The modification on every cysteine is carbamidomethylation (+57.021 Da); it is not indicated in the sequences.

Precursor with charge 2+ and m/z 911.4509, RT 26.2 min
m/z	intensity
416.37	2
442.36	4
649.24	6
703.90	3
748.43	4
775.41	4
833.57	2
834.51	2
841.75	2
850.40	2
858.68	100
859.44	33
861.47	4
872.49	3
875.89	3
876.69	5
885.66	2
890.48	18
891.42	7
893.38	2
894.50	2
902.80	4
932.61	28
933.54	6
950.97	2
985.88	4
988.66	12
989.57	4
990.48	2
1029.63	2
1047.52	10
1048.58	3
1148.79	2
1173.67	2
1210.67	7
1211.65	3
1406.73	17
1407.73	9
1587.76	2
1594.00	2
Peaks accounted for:
  649.24 y(4)
  748.43 y(5) +V
  861.47 y(6) +I
  932.61 y(7) +A
  1047.52 y(8) +N[Deamidated]
  1210.67 y(9) +Y
  1406.73 y(11) +PV
  703.90 y(11)++
  775.41 b(7)
  890.48 b(8) +N[Deamidated]
  1173.67 b(11) +AIV
  872.49 b(8)-H2O
  891.42 b(8) isotope
  1048.58 y(8) isotope
  1211.65 y(9) isotope
  1407.73 y(11) isotope
Shortlist:
1. KTGEPVYN[Deamidated]AIVWQCR (secure)
Modifications: deamidation on N8; Monoisotopic mass: 1820.8880 Da; Precursor mass error: -0.4 ppm; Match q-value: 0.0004; From protein: Glycerol kinase (glpK, A0AAC9W3D5); Order not fixed by the main ion series: K1-E4, P5-V6, W12-R15

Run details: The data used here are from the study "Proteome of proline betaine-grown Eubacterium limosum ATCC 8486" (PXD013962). Organism(s): Eubacterium limosum. Experimental condition: strain: ATCC 8486; material: cells; medium: defined medium with 50 mM proline betaine; treatment: growth substrate proline betaine. The peptides result from digestion with trypsin. The instrument was Orbitrap Fusion. MS2 resolution: low (0.5 m/z tolerance).